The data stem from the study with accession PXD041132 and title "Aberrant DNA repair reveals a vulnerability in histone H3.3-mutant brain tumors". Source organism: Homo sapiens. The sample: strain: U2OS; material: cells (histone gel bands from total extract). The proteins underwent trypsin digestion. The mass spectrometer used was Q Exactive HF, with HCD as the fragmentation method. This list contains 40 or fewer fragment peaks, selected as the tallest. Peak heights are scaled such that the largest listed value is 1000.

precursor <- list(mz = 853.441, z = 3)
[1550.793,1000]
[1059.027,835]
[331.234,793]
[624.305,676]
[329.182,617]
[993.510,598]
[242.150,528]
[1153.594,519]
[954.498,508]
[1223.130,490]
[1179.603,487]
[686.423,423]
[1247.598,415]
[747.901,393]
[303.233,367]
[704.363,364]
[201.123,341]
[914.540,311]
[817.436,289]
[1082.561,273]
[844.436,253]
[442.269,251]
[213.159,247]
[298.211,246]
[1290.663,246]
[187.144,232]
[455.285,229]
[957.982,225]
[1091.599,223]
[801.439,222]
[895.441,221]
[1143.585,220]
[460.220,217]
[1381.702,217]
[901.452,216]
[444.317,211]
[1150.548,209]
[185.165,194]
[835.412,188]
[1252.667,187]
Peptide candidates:
  ISGK(prop)MALNHPYFNDLDNQIK(prop)K: 90%
PTMs: propionylation on K4 and propionylation on K20 | Molecular formula: C115H180N30O34S | Calculated mass: 2557.2999 Da | Explained intensity: 61% | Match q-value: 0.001 | Source protein: Cyclin-dependent kinase 1 (CDK1, P06493) | Protein's organism: Homo sapiens | Precursor neutral mass: 2557.301 Da
Peak assignments: 201.12: b(2), 242.15: internal-GK(prop), 298.21: internal-IK(prop), 329.18: internal-SGK(prop), 331.23: y(2), 442.27: b(4), 444.32: y(3), 460.22: internal-SGK(prop)M, 686.42: y(5), 801.44: y(6), 835.41: y(13)-H2O++, 844.44: y(13)++, 901.45: y(14)++, 914.54: y(7), 957.98: y(15)++, 993.51: y(16)++, 1059.03: y(17)++, 1143.59: y(9), 1179.60: y(19)++, 1223.13: y(20)++, 1290.66: y(10), 1550.79: y(12)